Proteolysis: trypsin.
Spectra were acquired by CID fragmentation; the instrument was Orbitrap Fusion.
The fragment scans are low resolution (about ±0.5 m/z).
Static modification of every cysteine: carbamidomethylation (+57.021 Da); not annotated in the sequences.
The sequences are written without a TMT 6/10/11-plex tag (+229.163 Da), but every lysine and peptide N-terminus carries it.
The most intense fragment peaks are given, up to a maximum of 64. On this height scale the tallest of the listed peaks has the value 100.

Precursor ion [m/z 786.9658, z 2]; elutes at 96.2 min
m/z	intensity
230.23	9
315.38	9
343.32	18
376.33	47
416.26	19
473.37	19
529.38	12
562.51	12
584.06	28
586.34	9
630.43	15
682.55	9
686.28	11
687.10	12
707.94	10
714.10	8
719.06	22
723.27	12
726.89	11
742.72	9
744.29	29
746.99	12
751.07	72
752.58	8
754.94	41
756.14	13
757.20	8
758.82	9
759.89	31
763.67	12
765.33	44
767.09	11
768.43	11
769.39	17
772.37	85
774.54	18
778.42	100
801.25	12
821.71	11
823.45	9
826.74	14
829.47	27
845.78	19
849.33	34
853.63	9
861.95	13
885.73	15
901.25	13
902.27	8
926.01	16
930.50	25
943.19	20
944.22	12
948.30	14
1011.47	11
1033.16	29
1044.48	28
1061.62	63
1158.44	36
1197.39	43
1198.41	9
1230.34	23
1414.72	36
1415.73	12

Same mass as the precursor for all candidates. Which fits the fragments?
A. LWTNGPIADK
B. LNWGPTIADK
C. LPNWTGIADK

Option A. b and y ion matches: 14 for A, 7 for B and 6 for C.

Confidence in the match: fairly confident
Assigned peaks: 343.32 = b1, 376.33 = y1, 529.38 = b2, 630.43 = b3, 744.29 = b4, 772.37 = y5, 801.25 = b5, 829.47 = y6, 1011.47 = b7, 1044.48 = y8, 1197.39 = b9, 1198.41 = b9+i, 1230.34 = y9